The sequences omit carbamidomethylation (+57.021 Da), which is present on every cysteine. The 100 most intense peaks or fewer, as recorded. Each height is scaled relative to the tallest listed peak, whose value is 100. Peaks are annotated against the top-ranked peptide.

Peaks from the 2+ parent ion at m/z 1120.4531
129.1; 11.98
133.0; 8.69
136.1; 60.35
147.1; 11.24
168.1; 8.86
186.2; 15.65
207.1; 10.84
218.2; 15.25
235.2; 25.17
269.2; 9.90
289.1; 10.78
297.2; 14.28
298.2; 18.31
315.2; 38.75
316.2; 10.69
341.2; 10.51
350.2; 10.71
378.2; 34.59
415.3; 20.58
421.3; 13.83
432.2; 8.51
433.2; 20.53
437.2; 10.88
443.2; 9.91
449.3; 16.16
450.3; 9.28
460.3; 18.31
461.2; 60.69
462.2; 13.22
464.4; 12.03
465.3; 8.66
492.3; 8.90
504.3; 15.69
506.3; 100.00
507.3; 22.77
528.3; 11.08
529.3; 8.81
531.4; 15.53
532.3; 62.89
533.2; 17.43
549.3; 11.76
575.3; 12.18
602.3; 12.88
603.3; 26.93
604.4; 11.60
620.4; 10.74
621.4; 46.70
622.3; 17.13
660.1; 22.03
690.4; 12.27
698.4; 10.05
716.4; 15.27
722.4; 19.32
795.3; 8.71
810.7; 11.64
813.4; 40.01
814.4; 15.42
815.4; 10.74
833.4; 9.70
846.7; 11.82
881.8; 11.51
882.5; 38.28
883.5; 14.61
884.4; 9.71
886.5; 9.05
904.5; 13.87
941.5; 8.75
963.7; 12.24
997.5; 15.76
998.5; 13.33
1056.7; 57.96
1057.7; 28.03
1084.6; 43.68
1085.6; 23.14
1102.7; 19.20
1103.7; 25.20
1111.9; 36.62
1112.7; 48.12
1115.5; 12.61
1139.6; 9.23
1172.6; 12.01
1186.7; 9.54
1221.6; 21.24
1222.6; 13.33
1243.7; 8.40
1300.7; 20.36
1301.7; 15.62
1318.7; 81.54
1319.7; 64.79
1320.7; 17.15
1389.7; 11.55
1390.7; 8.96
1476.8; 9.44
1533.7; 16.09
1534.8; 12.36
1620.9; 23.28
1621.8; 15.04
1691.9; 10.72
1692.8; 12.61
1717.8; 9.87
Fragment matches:
y1 +K: 147.1
y2 +A: 218.2
y3 +C: 378.2
y4 +A: 449.3
y5 +G: 506.3
y6 +N[+0.9840]: 621.4
y7 +T: 722.4
y8 +C: 882.5
y9 +D: 997.5
y10 +S: 1084.6
y11 +H: 1221.6
y12 +P: 1318.7
y12(2+): 660.1
y13 +A: 1389.7
y14 +S: 1476.8
y15 +G: 1533.7
y16 +S: 1620.9
y17 +A: 1691.9
y17(2+): 846.7
y19(2+) +YA: 963.7
y21(2+) +GE: 1056.7
b2 +QG: 186.2
b3 +E: 315.2
b5 +YA: 549.3
b6 +A: 620.4
b13: 1243.7
y1-H2O: 129.1
b3-H2O: 297.2
b3-NH3: 298.2
b4-H2O: 460.3
b4-NH3: 461.2
b5-H2O: 531.4
b5-NH3: 532.3
b6-NH3: 603.3
b7-NH3: 690.4
b9-H2O: 833.4
b10-H2O: 904.5
b12-NH3: 1139.6
b17-NH3: 1717.8
b6-H2O or y11-H2O(2+): 602.3
precursor-H2O(2+): 1111.9
imm Y: 136.1
b4-NH3 iso1: 462.2
y5 iso1: 507.3
b5-NH3 iso1: 533.2
y6 iso1: 622.3
y8 iso1: 883.5
y10 iso1: 1085.6
y11 iso1: 1222.6
y12 iso1: 1319.7
y13 iso1: 1390.7
y15 iso1: 1534.8
y16 iso1: 1621.8
y17 iso1: 1692.8
Plausible peptides:
* QGEYAASGSAPHSDCTN[+0.9840]GACAK (95%)
Modified residues: deamidation on N17; Monoisotopic mass: 2238.8906 Da; Share of listed intensity explained: 67%; Bonds covered: 20 of 21; Source protein: Rhoptry metalloprotease toxolysin TLN1 (TLN1, S8G9G0); Protein's organism: Toxoplasma gondii; Neutral mass: 2238.892 Da; Residues whose order the peaks leave open: Y4-A5

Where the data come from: The sample analysed here came from Toxoplasma gondii. Proteins were proteolysed with trypsin. MS instrument: Orbitrap Eclipse. Fragment masses are of low resolution, good to about 0.5 m/z.